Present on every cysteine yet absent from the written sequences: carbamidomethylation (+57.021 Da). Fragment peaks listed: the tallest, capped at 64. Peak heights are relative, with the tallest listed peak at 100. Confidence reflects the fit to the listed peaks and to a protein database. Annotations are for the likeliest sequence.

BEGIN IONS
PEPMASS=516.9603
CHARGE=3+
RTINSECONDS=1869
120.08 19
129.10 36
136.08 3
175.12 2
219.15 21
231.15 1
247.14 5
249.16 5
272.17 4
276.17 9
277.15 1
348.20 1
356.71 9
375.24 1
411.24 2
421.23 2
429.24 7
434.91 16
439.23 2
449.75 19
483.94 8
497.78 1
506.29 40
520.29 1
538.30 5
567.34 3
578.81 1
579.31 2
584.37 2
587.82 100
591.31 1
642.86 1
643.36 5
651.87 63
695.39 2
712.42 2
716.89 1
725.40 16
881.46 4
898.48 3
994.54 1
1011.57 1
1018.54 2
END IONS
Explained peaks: 175.12 -> y(1); 272.17 -> y(2); 712.42 -> y(6); 356.71 -> y(6)^2; 421.23 -> y(7)^2; 898.48 -> y(8); 449.75 -> y(8)^2; 1011.57 -> y(9); 506.29 -> y(9)^2; 587.82 -> y(10)^2; 651.87 -> y(11)^2; 434.91 -> y(11)^3; 725.40 -> y(12)^2; 483.94 -> y(12)^3; 247.14 -> b(2); 375.24 -> b(3); 538.30 -> b(4); 411.24 -> y(3)-17; 567.34 -> y(5)-17; 695.39 -> y(6)-17; 348.20 -> y(6)-17^2; 881.46 -> y(8)-17; 994.54 -> y(9)-17; 497.78 -> y(9)-17^2; 578.81 -> y(10)-18^2; 579.31 -> y(10)-17^2; 642.86 -> y(11)-18^2; 643.36 -> y(11)-17^2; 716.89 -> y(12)-17^2; 520.29 -> b(4)-18; 219.15 -> a(2); 249.16 -> int YL-28; 276.17 -> int FK; 277.15 -> int YL; 439.23 -> int FKY; 120.08 -> Imm-F; 136.08 -> Imm-Y
Ranked matches:
- VFKYLGEQGVRPR: 0.99
Chemical formula: C71H113N21O18
Monoisotopic mass: 1547.8572 Da
Matched intensity: 89%
Bond coverage: 9 of 12
Organism: Homo sapiens
Measured neutral mass: 1547.859 Da

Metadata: The sample is from Homo sapiens. Digestion was done with trypsin. Which fragmentation method? HCD.